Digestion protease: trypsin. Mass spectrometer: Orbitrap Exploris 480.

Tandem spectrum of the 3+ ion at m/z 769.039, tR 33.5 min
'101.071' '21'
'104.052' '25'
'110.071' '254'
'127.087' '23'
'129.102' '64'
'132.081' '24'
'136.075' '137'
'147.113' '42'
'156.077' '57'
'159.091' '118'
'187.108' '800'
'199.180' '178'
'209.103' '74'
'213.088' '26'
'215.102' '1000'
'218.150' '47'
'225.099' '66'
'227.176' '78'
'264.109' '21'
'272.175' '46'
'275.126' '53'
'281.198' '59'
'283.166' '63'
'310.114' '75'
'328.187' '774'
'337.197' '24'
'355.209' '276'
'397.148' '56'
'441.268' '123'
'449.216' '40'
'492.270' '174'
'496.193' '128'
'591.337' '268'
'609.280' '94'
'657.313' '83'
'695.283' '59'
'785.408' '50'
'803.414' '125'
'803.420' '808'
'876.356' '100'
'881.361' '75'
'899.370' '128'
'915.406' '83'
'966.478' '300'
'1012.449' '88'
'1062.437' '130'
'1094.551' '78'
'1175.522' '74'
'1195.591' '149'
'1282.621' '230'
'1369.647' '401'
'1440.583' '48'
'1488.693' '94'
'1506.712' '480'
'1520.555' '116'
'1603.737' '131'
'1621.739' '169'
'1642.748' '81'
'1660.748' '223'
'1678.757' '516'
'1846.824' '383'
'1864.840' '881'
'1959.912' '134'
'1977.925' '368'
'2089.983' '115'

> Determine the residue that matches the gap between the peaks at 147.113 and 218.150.
Spacing 71.037 -> alanine (A), residue mass 71.037.

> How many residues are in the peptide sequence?
20 amino acid residues.

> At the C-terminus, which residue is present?
K (lysine).

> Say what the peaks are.
215.10 b2
1864.84 y16
187.11 a2
328.19 b3
1678.76 y15
1506.71 y13
1369.65 y12
1846.82 y16-H2O
1977.93 y17
966.48 y8
355.21 y3
591.34 y5
110.07 immonium H
1282.62 y11
1660.75 y15-H2O
199.18 II-CO internal
492.27 y4
1621.74 y14
1195.59 y10
136.08 immonium Y
1959.91 y17-H2O
1603.74 y14-H2O
496.19 WGN(deam)H internal
803.41 y7
441.27 b4
159.09 immonium W
1488.69 y13-H2O
657.31 PDVHHA internal
227.18 II internal
310.11 GN(deam)H internal
209.10 HA internal
225.10 HS internal
129.10 y1-H2O
397.15 GN(deam)HS internal
275.13 HH internal
785.41 y7-H2O
218.15 y2
147.11 y1
449.22 PDVH internal
213.09 PD internal
337.20 y3-H2O
101.07 immonium Q

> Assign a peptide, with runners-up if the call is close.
{"DVIIWGN(deam)HSSTQYPDVHHAK": "95%"}

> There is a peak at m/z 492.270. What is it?
Ion: y4. m/z: 492.270. Corresponds to the last 4 residues (HHAK), charge 1+.

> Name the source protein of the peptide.
Malate dehydrogenase (EOD39_2447, A0A444U1B1, Acipenser ruthenus), residues 225 to 244; number of other genes with the same peptide: 2.

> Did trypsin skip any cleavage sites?
No missed sites.